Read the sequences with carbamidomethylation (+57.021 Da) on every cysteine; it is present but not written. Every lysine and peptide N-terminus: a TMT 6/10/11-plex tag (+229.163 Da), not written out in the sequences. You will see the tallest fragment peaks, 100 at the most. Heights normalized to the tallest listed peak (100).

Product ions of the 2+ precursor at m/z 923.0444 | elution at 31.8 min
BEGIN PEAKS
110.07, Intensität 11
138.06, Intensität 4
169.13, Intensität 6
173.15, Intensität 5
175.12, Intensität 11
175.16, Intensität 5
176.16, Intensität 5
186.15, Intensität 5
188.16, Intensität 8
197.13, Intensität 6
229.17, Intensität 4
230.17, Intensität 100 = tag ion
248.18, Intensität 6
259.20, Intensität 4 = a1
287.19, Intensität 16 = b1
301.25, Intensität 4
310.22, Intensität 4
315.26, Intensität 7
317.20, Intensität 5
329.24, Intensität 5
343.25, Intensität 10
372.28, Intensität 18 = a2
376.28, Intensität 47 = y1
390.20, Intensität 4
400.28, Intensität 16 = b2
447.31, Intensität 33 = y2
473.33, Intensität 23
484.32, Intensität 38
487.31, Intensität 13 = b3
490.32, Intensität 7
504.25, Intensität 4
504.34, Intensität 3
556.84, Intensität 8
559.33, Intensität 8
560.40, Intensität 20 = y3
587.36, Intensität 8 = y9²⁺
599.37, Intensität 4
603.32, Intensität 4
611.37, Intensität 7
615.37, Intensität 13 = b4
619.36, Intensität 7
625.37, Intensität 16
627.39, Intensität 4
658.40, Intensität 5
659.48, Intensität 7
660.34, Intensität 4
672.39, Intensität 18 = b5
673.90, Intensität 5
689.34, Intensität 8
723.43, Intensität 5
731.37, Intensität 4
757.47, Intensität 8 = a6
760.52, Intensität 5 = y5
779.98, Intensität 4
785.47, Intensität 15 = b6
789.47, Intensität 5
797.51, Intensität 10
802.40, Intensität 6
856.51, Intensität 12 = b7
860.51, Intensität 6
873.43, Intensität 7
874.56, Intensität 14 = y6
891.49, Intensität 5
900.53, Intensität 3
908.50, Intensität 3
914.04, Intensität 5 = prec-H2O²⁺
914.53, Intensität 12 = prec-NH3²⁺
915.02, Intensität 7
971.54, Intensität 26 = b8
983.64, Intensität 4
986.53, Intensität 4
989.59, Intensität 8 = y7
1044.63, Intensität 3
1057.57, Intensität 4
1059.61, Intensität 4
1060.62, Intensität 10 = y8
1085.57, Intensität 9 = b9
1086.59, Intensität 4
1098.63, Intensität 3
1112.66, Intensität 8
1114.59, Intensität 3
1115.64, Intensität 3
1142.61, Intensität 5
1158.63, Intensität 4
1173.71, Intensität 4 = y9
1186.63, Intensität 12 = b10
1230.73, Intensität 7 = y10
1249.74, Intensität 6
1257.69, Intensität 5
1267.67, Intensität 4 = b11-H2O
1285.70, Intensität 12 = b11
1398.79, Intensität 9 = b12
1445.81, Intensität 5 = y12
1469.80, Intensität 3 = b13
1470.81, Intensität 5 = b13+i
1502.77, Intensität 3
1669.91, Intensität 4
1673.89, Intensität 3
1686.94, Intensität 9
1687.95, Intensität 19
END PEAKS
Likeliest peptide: GISQGLADNTVIAK (confident, 99%)
Modified residues: only the fixed ones
Formula: C75[13C]8H143N19[15N]2O25
Theoretical neutral mass: 1844.0773 Da
Mass error: -1.7 ppm
Backbone bonds with an ion: 13 of 13
Precursor neutral mass: 1844.074 Da
Cleavage: one end was not made by the enzyme
Residues the ladder does not order: none

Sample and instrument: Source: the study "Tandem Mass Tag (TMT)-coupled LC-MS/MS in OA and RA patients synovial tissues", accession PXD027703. Species of origin: Homo sapiens. The sample: run type: fraction series; material: synovial tissue; mixed groups: rheumatoid arthritis pools and osteoarthritis pools; extract: high pH reversed-phase peptide fraction. The enzyme used for digestion was trypsin. MS/MS on Q Exactive, fragmentation by HCD.